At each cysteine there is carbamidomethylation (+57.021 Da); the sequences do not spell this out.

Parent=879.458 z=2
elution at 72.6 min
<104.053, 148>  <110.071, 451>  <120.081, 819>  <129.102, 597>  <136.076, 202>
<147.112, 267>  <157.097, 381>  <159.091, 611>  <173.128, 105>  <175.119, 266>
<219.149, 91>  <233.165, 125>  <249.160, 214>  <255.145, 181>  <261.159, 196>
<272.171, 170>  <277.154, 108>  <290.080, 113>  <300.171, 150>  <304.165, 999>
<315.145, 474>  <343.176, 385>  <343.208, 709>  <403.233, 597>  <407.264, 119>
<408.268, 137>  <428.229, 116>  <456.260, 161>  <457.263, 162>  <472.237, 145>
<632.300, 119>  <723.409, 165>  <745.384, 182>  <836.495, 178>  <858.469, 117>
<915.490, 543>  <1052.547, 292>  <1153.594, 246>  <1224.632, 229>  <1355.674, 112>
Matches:
1. [Carbamyl]-IFVMATHGLLSSDAPR (firm)
Mods: carbamylation on the N-terminus; Explained intensity: 63%; Cleavages seen: 13 of 15; Protein: Phosphoribosyl pyrophosphate synthase-associated protein 2 (PRPSAP2, O60256); Organism: Homo sapiens; Precursor neutral mass: 1756.901 Da; Stretches of unproven order: S11-D13
Ion assignments: b2 = 304.165; imm(F) = 120.081; y3 = 343.208; b3 = 403.233; a1 = 129.102; y9 = 915.490; imm(H) = 110.071; b1 = 157.097; y10 = 1052.547; y1 = 175.119; y11 = 1153.594; y12 = 1224.632; y7 = 745.384; y2-NH3 = 255.145; y2 = 272.171; imm(M) = 104.053; y6 = 632.300; y8 = 858.469; y13 = 1355.674

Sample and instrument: Sampled organism(s): Homo sapiens. Conditions of this sample: clinical group: histologically normal; time: adult; material: CD4+ T cells; extract: basic reversed-phase peptide fractionation; method: basic reversed-phase fractionation, LTQ Orbitrap Velos; fraction: 03. Proteins were digested with trypsin. How were the ions fragmented? By HCD.